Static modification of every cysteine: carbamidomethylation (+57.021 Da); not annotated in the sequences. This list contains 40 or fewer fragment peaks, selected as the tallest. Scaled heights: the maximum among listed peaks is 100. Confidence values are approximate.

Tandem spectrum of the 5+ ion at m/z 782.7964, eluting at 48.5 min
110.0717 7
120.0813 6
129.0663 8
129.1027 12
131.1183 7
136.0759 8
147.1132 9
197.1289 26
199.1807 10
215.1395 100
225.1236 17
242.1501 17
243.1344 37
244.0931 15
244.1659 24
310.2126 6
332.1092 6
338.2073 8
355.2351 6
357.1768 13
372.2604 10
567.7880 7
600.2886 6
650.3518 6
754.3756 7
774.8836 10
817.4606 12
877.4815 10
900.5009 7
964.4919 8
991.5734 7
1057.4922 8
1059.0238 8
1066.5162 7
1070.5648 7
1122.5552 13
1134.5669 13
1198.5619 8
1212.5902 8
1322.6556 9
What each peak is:
y(1) +K 147.1132
y(2) +P 244.1659
y(3) +K 372.2604
y(7) 817.4606
y(10) +SMM(diox) 1198.5619
b(2) +EI 243.1344
y(1)-H2O 129.1027
y(3)-NH3 355.2351
y(10)-CH4SO 1134.5669
b(2)-H2O 225.1236
b(3)-H2O 338.2073
a(2) 215.1395
internal-IQ 242.1501
internal-QD 244.0931
internal-IQD 357.1768
immonium H 110.0717
Best hit: EIIQDVTLHDLDVANARPQGGQDILSMM(diox)GQLM(ox)KPK (less likely); else EIIQDVTLHDLDVANARPQGGQDILSM(diox)MGQLM(ox)KPK (less likely)
The fragments leave the site open.

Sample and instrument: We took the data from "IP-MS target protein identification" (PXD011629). Conditions of this sample: material: SDS-PAGE gel band of immunoprecipitate; treatment: immunoprecipitation with monoclonal antibody; extract: antibody pull-down, in-gel digest. The protein sample was treated with trypsin for digestion. Peptides were fragmented with HCD.